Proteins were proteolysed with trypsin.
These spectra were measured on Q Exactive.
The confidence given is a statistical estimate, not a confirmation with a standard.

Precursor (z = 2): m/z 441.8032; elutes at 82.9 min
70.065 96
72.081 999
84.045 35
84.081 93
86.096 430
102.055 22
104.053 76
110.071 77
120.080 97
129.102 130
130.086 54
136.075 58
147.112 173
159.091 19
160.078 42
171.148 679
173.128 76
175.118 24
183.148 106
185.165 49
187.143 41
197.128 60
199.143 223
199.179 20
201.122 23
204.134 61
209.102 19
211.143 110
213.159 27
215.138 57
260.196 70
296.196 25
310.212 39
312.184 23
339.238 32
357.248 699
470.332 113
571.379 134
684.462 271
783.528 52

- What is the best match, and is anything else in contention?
  VVITLPLK
Reliability: very high
Could also be: none close

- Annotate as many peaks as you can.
  147.11 (y1), 260.20 (y2), 357.25 (y3), 470.33 (y4), 571.38 (y5), 684.46 (y6), 783.53 (y7), 199.14 (b2), 129.10 (y1-H2O), 130.09 (y1-NH3), 339.24 (y3-H2O), 171.15 (a2), 183.15 (internal LP-CO), 185.17 (internal VI-CO), 187.14 (internal IT-CO), 197.13 (internal IT-H2O), 211.14 (internal LP), 213.16 (internal VI), 215.14 (internal IT), 70.07 (immonium P), 72.08 (immonium V), 84.08 (immonium K-NH3), 86.10 (immonium L/I)

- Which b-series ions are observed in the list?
  b2.

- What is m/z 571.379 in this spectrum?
  The peak at m/z 571.379 is the ion y5, which here means the last 5 residues (TLPLK), charge 1+.

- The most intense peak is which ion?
  Identity of m/z 72.081: immonium V - the immonium ion of valine.